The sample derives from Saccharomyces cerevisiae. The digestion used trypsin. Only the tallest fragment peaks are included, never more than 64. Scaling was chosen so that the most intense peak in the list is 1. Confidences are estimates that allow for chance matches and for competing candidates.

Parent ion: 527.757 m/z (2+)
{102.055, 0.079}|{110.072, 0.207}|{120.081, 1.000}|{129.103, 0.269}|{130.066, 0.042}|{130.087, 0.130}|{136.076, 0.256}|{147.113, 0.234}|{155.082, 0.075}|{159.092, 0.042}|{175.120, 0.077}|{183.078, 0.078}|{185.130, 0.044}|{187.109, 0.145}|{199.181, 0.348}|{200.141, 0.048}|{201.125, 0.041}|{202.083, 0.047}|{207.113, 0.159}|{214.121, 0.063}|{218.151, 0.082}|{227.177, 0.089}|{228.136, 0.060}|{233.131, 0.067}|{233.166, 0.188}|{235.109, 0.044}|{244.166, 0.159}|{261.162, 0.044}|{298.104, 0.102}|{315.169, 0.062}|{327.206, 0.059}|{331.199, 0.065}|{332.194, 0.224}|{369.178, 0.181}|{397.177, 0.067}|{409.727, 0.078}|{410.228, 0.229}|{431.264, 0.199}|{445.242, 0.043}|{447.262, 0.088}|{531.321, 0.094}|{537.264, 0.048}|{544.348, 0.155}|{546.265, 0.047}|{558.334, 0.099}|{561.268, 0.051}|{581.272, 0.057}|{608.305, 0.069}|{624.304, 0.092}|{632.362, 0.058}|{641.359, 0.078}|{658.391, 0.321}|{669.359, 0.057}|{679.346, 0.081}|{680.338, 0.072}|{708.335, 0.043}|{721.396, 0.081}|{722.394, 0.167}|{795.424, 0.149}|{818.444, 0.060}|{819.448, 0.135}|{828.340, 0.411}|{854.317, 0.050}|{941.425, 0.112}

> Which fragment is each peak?
147.113 → y1 +K
244.166 → y2 +P
331.199 → y3 +S
445.242 → y4 +N
608.305 → y5 +Y
679.346 → y6 +A
828.340 → y7 +C[+45.9877]
941.425 → y8 +L
227.177 → b2 +IL
129.103 → y1-H2O
130.087 → y1-NH3
214.121 → y4-H2O²⁺
199.181 → a2
136.076 → immonium Y

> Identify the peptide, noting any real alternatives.
ILC[+45.9877]AYNSPK (99%)